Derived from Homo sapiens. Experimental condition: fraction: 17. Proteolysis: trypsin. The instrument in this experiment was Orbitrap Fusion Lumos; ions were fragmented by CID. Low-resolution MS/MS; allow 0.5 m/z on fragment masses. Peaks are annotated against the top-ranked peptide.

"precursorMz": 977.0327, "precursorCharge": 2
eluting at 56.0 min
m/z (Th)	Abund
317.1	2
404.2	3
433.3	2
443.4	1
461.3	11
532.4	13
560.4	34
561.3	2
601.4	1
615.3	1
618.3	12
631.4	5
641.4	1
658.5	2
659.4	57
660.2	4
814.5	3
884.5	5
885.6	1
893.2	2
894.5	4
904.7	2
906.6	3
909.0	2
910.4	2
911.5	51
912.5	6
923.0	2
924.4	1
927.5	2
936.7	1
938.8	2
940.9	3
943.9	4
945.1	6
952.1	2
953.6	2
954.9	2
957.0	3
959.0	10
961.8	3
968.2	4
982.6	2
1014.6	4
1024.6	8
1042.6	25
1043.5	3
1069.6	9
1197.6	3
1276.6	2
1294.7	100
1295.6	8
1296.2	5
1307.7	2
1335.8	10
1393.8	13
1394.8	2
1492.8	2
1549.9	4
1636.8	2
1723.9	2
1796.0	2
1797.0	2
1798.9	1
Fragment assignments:
1294.7 y13
659.4 b5
911.5 y9
560.4 b4
1042.6 b9
532.4 a4
1393.8 y14
618.3 y6
461.3 b3
1335.8 b12
1069.6 y11
1024.6 b9-H2O
1295.6 y13 M+1
912.5 y9 M+1
631.4 a5
884.5 b7
894.5 y9-NH3
660.2 b5 M+1
1549.9 y16
968.2 parent-H2O²⁺
1014.6 a9
814.5 y8
1043.5 b9 M+1
1197.6 y12
404.2 b2
561.3 b4 M+1
433.3 a3
1394.8 y14 M+1
885.6 b7 M+1
641.4 b5-H2O
Call: (tmt)-SSGVVPQSAPPVPTASSR
Estimated probability: 99%
Monoisotopic mass: 1952.0530 Da | Share of listed intensity explained: 83% | Cleavages seen: 9 of 17 | From protein: ETS translocation variant 3 (ETV3, P41162) | Position in protein: 132-149 | Neutral mass: 1952.051 Da